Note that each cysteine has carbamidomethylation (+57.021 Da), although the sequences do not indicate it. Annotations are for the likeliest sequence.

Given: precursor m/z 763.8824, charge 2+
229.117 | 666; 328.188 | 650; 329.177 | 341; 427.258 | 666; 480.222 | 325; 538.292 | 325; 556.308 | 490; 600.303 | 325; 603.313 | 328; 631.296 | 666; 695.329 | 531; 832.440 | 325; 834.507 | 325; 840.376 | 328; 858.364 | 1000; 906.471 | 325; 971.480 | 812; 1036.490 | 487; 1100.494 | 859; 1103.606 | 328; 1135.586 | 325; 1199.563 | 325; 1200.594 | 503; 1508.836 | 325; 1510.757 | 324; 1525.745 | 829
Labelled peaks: 229.117 b(2) | 328.188 b(3) | 427.258 b(4) | 480.222 y(3) | 538.292 b(5)-H2O | 556.308 b(5) | 600.303 y(9) 2+ | 695.329 y(5) | 832.440 b(7) | 840.376 y(6)-H2O | 971.480 y(7) | 1100.494 y(8) | 1135.586 y(9)-CH4SO | 1199.563 y(9)
Proposed sequence: DLVVELYSQWM[+15.9949]K - confident, 98%
Modified residues: oxidation on M11 | Calculated mass: 1525.7487 Da | Precursor mass error: +1.0 ppm | Explained intensity: 55% | From protein: Aminopeptidase N (Anpep, P97449) | Species: Mus musculus | Precursor neutral mass: 1525.750 Da | Residues the ladder does not order: D1-L2, L6-Y7, S8-Q9, W10-K12

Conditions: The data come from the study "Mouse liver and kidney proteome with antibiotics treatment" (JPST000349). Sample organism: Mus musculus. Sample conditions: material: kidney. Enzyme used for proteolysis: trypsin. Recorded on TripleTOF 5600.